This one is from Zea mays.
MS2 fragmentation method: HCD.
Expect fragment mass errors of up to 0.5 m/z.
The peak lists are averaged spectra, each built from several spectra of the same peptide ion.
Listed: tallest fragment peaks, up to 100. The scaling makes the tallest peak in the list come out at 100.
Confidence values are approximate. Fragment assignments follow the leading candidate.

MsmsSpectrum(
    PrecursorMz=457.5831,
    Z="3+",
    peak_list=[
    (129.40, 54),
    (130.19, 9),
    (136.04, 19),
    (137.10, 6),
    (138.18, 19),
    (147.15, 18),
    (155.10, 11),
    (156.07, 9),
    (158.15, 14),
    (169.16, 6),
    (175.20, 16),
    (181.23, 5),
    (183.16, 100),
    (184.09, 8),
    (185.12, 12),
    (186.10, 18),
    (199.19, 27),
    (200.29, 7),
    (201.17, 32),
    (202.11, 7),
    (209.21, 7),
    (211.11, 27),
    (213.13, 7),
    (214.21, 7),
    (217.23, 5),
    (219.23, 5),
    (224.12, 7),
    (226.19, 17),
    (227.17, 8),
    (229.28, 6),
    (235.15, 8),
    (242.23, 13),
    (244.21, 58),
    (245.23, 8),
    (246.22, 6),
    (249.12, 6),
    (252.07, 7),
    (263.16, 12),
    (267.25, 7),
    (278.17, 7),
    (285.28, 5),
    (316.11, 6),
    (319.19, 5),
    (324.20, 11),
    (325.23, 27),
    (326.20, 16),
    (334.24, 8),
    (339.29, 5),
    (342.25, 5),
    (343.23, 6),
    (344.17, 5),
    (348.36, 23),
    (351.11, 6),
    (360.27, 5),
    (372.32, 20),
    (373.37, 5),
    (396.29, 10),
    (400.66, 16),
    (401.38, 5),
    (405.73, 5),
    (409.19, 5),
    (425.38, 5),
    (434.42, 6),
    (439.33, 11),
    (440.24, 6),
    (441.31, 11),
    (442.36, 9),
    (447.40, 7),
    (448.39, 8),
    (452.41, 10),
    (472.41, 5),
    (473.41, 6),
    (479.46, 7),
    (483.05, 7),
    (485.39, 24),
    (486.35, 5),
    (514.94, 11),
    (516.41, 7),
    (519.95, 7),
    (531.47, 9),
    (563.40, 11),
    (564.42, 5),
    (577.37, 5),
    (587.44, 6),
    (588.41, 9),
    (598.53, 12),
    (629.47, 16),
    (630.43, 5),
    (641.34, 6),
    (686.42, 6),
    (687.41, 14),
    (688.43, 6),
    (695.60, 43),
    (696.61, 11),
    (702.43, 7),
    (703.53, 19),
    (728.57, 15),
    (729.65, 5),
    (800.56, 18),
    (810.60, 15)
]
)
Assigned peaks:
147.15 y1 +K
244.21 y2 +P
372.32 y3 +K
485.39 y4 +L
598.53 y5 +L
695.60 y6 +P
348.36 y6^2
810.60 y7 +D
514.94 y9^2 +AM[Oxidation]
343.23 b3 +EVN
226.19 y2-H2O
211.11 b2-H2O
325.23 b3-H2O
201.17 a2
373.37 y3+i
486.35 y4+i
696.61 y6+i
Interpretation: EVNAM[Oxidation]DPLLKPK
Chance of being right: 99%
Mods: oxidation on M5 | Chemical formula: C60H103N15O19S | Explained intensity: 29%